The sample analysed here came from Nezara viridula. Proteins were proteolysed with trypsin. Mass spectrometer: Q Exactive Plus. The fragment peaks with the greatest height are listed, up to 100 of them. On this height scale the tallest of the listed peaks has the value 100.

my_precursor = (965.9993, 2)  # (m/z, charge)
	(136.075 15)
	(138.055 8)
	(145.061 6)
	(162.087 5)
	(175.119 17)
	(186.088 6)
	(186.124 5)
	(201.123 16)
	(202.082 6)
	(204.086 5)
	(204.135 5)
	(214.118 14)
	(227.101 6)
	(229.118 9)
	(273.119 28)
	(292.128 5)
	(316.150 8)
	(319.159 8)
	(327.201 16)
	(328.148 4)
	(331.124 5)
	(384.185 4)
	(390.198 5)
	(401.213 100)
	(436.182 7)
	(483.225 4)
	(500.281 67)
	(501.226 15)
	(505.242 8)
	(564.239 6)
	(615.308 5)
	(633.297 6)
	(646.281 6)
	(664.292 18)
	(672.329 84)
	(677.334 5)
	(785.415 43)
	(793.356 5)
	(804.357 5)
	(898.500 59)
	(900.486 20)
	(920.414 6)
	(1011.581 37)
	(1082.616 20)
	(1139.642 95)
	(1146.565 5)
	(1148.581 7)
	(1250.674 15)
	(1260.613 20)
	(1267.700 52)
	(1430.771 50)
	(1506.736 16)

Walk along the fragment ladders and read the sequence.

The precursor ion (m/z 965.9993, charge 2+) has a neutral mass of 1929.984 Da.

y series, read from the C-terminus, starting from water plus a proton (19.018):
y1 175.119: +156.101 = R
y3 401.213: +226.094 = a gap (could be E + P, in either order)
y4 500.281: +99.068 = V
y5 615.308: +115.027 = D
y6 672.329: +57.021 = G
y7 785.415: +113.086 = L/I
y8 898.500: +113.085 = L/I
y9 1011.581: +113.081 = L/I
y10 1082.616: +71.035 = A
y11 1139.642: +57.026 = G
y12 1267.700: +128.058 = Q
y13 1430.771: +163.071 = Y
Spacing between the final y ion and MH+: 500.22 = a gap, not read here

b ladder, read from the N-terminal end, beginning with a proton (1.007):
b2 229.118: +228.111 = a gap (could be D + L/I, or E + V, or M + P, in either order)
b3 316.150: +87.032 = S
b5 501.226: +185.076 = a gap (could be A + N, or G + Q, in either order)
b6 664.292: +163.066 = Y
b 920.414: +256.122 = a gap consistent with Q + Q
b 1146.565: +226.151 = a gap consistent with L/I + L/I

Combined: [228.111 Da]S[185.076 Da]YQGALLLGDV[226.094 Da]R. These steps give only the mass of each gap. L is written for L/I.

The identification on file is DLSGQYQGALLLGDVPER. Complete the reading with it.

228.111: DL, 228.111 by calculation
185.076: GQ, 185.080 by calculation
226.094: PE, 226.095 by calculation
Its calculated mass is 1929.980 Da, and the precursor gives 1929.984.

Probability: 99%
Fragment assignments: 136.075 (imm. Y); 145.061 (int. SG); 175.119 (y1+); 186.088 (int. GQ); 201.123 (a2+); 227.101 (int. PE); 229.118 (b2+); 273.119 (int. SGQ); 292.128 (int. QY); 316.150 (b3+); 384.185 (y3-NH3+); 401.213 (y3+); 436.182 (int. SGQY); 500.281 (y4+); 501.226 (b5+); 615.308 (y5+); 646.281 (b6-H2O+); 664.292 (b6+); 672.329 (y6+); 785.415 (y7+); 898.500 (y8+); 920.414 (b9+); 1011.581 (y9+); 1082.616 (y10+); 1139.642 (y11+); 1146.565 (b11+); 1250.674 (y12-NH3+); 1267.700 (y12+); 1430.771 (y13+)